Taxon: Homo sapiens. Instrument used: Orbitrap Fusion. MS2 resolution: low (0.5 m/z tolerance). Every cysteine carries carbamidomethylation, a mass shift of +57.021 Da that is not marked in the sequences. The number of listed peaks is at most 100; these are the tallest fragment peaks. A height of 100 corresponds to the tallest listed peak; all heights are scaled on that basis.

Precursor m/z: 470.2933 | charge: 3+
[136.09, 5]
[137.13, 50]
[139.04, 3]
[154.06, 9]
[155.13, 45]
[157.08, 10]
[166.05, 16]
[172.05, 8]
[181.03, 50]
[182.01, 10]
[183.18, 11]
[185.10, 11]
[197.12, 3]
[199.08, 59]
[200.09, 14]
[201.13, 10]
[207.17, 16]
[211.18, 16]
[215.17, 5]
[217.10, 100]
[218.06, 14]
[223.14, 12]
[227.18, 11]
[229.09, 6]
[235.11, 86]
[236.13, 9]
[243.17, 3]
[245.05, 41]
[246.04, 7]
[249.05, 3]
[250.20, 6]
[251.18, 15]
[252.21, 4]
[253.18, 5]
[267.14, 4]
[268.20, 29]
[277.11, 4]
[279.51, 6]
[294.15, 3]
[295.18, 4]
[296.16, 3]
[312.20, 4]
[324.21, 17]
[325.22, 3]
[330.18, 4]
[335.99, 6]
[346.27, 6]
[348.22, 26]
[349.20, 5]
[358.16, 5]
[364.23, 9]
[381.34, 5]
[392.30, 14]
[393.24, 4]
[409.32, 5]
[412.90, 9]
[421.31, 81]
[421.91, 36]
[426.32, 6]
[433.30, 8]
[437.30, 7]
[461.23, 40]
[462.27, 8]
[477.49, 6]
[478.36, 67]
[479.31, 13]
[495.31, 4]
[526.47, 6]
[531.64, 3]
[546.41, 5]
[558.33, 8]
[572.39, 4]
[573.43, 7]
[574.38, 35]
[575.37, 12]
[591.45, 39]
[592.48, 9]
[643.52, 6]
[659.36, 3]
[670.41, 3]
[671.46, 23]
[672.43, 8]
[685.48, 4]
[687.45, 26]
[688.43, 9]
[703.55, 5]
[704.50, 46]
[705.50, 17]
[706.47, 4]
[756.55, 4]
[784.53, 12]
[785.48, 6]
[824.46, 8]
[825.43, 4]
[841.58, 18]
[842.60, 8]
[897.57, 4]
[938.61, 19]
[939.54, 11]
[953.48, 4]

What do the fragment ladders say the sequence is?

A neutral mass of 1407.858 Da follows from the precursor at m/z 470.2933 with charge 3+.

Here is the y series, read from the C-terminus and starting from water plus a proton (19.018):
y? 155.13: +136.11 = a stretch of undetermined residues
y? 268.20: +113.07 = L/I
y? 381.34: +113.14 = L/I
y? 478.36: +97.02 = P
y? 591.45: +113.09 = L/I
y? 704.50: +113.05 = L/I
y? 841.58: +137.08 = H
y? 938.61: +97.03 = P
Between the last y ion and the whole peptide (MH+): 470.26 = a stretch of undetermined residues

Beginning at a proton (1.007), read the b ions from the N-terminus:
b2 245.05: +244.04 = possibly D + E, or F + P, or L/I + M, or M(+15.99) + P
b3 358.16: +113.11 = L/I

Joining the ladders at b 358.16 and y 938.61: 113.10 = L/I

That gives <gap 244.04>LLPHLLPLL<gap 136.11>; these steps do not settle the rest. L is written for L/I.

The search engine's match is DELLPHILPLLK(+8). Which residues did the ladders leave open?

- DE: calculated 244.070, observed 244.04
- K(+8): calculated 136.109, observed 136.11
The peptide's calculated mass is 1407.858 Da.

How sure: 99%
Fragment annotation:
ion	m/z
y1-18	137.13
y1	155.13
a2	217.10
b2	245.05
y2-18	250.20
y2-17	251.18
y2	268.20
a3	330.18
b3	358.16
y3-17	364.23
y3	381.34
y7^2	421.31
y4	478.36
y4 isotope	479.31
y9^2	526.47
y5-18	573.43
y5	591.45
y5 isotope	592.48
y6	704.50
y6 isotope	705.50
y7	841.58
y7 isotope	842.60
y8	938.61
y8 isotope	939.54